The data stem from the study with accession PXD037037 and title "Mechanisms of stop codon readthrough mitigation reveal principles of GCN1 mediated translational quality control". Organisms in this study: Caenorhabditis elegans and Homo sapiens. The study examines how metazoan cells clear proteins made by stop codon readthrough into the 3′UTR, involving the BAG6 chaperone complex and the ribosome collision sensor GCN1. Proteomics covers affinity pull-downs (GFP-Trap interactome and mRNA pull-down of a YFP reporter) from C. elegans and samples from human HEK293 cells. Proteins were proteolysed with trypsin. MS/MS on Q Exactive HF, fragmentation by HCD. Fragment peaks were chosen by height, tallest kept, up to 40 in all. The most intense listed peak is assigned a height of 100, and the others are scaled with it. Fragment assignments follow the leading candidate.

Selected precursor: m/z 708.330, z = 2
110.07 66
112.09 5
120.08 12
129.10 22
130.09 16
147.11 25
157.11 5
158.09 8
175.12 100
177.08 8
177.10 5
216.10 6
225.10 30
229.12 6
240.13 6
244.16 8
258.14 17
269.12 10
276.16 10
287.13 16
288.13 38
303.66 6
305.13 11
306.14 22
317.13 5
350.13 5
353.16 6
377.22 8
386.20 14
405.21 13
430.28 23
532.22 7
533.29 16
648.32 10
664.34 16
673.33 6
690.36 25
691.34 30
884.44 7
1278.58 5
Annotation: nothing assigned
Leading candidate: not identified
Measured neutral mass: 1414.645 Da